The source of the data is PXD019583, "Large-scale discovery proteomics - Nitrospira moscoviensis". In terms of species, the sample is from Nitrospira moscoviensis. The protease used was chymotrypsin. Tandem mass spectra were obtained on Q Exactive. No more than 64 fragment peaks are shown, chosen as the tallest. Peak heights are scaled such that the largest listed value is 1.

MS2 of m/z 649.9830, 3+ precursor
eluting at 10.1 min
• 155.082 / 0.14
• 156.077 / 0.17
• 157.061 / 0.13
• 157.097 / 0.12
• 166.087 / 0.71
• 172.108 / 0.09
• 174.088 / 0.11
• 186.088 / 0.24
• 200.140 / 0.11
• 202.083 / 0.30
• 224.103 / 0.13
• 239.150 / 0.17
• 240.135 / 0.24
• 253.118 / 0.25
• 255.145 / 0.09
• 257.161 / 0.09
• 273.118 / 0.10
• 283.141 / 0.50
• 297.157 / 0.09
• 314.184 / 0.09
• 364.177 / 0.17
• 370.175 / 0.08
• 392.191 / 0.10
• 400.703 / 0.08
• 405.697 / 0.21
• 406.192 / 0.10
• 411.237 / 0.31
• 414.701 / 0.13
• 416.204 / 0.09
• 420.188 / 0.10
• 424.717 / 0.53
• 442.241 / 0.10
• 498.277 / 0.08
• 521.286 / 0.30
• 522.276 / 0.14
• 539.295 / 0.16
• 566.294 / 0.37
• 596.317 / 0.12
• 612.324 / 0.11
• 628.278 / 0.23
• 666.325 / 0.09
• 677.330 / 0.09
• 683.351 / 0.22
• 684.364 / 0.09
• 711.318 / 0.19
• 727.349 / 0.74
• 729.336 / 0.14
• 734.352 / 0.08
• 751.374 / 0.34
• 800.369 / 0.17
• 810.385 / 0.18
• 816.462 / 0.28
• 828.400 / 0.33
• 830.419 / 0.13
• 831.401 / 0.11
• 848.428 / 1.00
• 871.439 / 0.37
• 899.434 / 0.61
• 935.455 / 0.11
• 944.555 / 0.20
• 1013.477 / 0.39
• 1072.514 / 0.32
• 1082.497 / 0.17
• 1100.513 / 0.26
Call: VGARNNDTANSPGQKQGSF, probability 99%
Mods: none | Chemical formula: C79H126N28O30 | Monoisotopic mass: 1946.9195 Da | Intensity explained: 76% | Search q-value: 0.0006 | Protein's organism: Nitrospira moscoviensis | Neutral mass: 1946.927 Da | Order not fixed by the main ion series: V1-G2, A3-N5, G13-Q14, K15-G17
Fragment matches: 155.082 -> internal-PG, 157.097 -> b2, 166.087 -> y1, 174.088 -> internal-NS-CO, 186.088 -> internal-AN, 200.140 -> a3, 202.083 -> internal-NS, 253.118 -> y2, 257.161 -> internal-QK, 273.118 -> internal-ANS, 283.141 -> internal-PGQ, 314.184 -> internal-GQK, 364.177 -> b7++, 370.175 -> internal-ANSP, 405.697 -> b8-H2O++, 406.192 -> b8-NH3++, 411.237 -> internal-PGQK, 414.701 -> b8++, 416.204 -> y8-NH3++, 420.188 -> y4-H2O, 424.717 -> y8++, 442.241 -> internal-GQKQ, 498.277 -> b5, 539.295 -> internal-PGQKQ, 566.294 -> y5, 596.317 -> internal-PGQKQG, 612.324 -> b6, 677.330 -> y6-NH3, 727.349 -> b7, 734.352 -> y7-NH3, 751.374 -> y7, 810.385 -> b8-H2O, 828.400 -> b8, 830.419 -> y8-H2O, 831.401 -> y8-NH3, 848.428 -> y8, 871.439 -> a9, 899.434 -> b9, 935.455 -> y9, 1013.477 -> b10, 1072.514 -> a11, 1082.497 -> b11-H2O, 1100.513 -> b11